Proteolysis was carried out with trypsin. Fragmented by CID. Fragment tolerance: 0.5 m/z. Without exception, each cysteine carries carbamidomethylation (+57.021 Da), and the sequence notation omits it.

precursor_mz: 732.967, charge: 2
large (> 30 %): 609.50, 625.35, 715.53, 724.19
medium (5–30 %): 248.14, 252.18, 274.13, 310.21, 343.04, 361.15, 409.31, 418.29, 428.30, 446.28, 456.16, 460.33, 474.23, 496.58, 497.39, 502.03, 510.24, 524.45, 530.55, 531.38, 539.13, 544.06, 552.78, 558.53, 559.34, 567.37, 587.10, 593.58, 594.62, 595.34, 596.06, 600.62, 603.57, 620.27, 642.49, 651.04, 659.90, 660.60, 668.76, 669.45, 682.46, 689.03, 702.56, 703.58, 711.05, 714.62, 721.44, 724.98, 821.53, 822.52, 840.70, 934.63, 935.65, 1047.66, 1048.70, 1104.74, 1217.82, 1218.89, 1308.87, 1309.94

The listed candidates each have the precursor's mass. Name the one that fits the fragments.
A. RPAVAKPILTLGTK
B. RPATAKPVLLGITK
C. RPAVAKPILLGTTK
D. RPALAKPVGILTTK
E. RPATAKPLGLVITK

RPATAKPVLLGITK, option B. Matched b and y ions stand at 10 for A, 17 for B, 9 for C, 8 for D and 14 for E.

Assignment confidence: 99%
Assignments:
y2 248.14
y3 361.15
b4-17 409.31
y4 418.29
y5 531.38
b12^2 609.50
b6 625.35
parent-18^2 724.19
b8 821.53
y8 840.70
b9 934.63
b9+i 935.65
b10 1047.66
b10+i 1048.70
b11 1104.74
b12 1217.82
b12+i 1218.89
y13 1308.87
y13+i 1309.94